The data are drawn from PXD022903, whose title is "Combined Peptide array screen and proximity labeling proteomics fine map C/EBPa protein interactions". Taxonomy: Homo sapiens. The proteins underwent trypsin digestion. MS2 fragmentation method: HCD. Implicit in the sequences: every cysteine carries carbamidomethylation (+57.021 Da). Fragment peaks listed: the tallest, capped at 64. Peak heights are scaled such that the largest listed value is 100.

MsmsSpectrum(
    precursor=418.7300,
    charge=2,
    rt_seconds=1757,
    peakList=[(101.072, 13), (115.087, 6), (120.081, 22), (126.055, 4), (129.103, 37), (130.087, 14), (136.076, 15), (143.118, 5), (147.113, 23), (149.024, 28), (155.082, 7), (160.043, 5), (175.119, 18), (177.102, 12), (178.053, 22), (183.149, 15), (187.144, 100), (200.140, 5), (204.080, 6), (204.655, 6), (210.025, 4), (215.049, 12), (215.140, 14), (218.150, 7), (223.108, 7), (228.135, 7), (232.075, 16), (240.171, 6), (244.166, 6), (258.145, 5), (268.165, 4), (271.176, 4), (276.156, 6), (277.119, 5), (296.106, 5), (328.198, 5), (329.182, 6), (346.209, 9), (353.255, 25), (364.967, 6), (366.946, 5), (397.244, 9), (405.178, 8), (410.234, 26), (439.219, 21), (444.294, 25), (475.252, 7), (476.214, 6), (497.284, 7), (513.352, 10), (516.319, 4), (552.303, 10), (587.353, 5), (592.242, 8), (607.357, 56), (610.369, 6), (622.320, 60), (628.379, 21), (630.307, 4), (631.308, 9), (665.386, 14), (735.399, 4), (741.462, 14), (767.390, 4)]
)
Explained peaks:
| m/z | ion |
|---|---|
| 187.14 | a_2 |
| 622.32 | y_5 |
| 129.10 | y_1-H2O |
| 147.11 | y_1 |
| 120.08 | immonium F |
| 215.14 | b_2 |
| 130.09 | y_1-NH3 |
| 101.07 | immonium Q |
| 346.21 | y_3 |
| 405.18 | internal FEQ |
| 218.15 | y_2 |
| 475.25 | y_4 |
| 329.18 | y_3-NH3 |
| 476.21 | internal FEQA |
| 200.14 | y_2-H2O |
| 328.20 | y_3-H2O |
| 735.40 | y_6 |
ID: TLFEQAK 99%
Mods: none
Matched intensity: 39%
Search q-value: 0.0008
Source protein: Deformed epidermal autoregulatory factor 1 homolog (DEAF1, O75398)
Taxon: Homo sapiens
Precursor neutral mass: 835.445 Da
Residues the ladder does not order: none